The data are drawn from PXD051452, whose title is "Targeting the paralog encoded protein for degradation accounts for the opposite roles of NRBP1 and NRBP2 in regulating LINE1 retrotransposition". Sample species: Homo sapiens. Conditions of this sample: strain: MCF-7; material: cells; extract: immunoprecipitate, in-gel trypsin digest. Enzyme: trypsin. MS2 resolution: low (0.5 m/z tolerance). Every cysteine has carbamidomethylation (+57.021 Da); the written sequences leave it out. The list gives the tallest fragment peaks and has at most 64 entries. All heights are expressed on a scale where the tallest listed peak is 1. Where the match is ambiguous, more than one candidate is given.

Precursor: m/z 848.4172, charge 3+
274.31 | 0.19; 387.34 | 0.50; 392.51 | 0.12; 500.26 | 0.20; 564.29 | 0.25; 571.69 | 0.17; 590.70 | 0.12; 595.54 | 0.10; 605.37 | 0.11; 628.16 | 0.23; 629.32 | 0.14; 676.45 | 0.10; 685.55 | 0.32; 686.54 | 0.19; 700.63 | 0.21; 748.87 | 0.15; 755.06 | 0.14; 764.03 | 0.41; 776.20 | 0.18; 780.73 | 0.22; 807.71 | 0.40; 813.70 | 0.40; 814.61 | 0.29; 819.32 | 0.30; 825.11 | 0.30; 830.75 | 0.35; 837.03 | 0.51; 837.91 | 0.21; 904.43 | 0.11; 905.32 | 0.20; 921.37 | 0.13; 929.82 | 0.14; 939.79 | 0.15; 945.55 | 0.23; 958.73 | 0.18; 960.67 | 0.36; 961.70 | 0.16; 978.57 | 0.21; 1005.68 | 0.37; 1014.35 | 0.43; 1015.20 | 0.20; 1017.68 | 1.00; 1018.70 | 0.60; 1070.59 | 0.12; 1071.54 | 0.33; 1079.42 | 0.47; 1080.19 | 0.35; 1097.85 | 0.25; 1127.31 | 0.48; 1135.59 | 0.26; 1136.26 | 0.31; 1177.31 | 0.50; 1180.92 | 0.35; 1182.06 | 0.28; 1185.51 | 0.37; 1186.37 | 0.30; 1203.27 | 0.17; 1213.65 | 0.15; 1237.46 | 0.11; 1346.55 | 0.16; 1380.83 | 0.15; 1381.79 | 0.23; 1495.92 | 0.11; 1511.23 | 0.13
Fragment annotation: 274.31: y2 +VR, 387.34: y3 +I, 685.55: y6 +NAL, 813.70: y7 +Q, 960.67: y8 +F, 1017.68: y9 +G, 1380.83: y12 +GE[Methyl]Y, 676.45: y17+++, 1071.54: y18++ +D, 764.03: b12++, 929.82: b15++ +GFQ, 1079.42: b18++ +NAL, 1185.51: b20++ +IV, 500.26: b4-H2O, 904.43: b7-H2O, 905.32: b7-NH3, 755.06: b12-H2O++, 1135.59: b19++ or a9, 961.70: y8 13C, 1018.70: y9 13C
Peptide call: QNCDQFEKLGE[Methyl]YGFQNALIVR, moderate, 80%; alternatively QNCDQFEK[Methyl]LGEYGFQNALIVR, very low, 5%
The doubt is over which residue is modified.
Protein: Albumin (ALB, P02769)
Protein positions: 413-433
Measured neutral mass: 2542.230 Da